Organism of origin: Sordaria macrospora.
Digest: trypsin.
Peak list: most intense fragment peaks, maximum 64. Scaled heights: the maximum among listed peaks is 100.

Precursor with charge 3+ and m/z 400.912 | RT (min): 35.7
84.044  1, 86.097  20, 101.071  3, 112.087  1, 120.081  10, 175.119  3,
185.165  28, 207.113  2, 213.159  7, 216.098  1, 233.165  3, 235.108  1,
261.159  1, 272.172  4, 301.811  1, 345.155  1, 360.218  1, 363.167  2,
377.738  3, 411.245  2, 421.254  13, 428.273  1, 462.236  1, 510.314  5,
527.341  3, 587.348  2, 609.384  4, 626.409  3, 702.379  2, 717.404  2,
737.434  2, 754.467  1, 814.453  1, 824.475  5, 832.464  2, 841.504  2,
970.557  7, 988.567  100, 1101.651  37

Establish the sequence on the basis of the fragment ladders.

Precursor (3+) at m/z 400.912: neutral mass 1199.714 Da.

We read the y series from the C-terminus, starting from water plus a proton (19.018):
y1 175.119: +156.101 = R
y2 272.172: +97.053 = P
y3 428.273: +156.101 = R
y4 527.341: +99.068 = V
y5 626.409: +99.068 = V
y6 754.467: +128.058 = Q
y7 841.504: +87.037 = S
y8 988.567: +147.063 = F
y9 1101.651: +113.084 = L/I
Delta mass, final y ion to intact peptide (MH+): 99.07 = V

Record: peptide VLFSQVVRPR, matched; mass 1199.714 Da, calculated. Caveat: nothing in these steps tells L from I.

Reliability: high, 99%
Marked peaks: imm(Q-NH3) (84.044), imm(L/I) (86.097), imm(Q) (101.071), imm(R-NH3) (112.087), imm(F) (120.081), y1 (175.119), a2 (185.165), int(FS-CO) (207.113), b2 (213.159), int(SQ) (216.098), int(LF-CO) (233.165), int(FS) (235.108), int(LF) (261.159), y2 (272.172), int(FSQ-H2O) (345.155), int(FSQ) (363.167), y6 2+ (377.738), y3-NH3 (411.245), y7 2+ (421.254), y3 (428.273), int(FSQV) (462.236), y4-NH3 (510.314), y4 (527.341), y5-NH3 (609.384), y5 (626.409), y6-NH3 (737.434), y6 (754.467), y7-NH3 (824.475), y7 (841.504), y8-H2O (970.557), y8 (988.567), y9 (1101.651)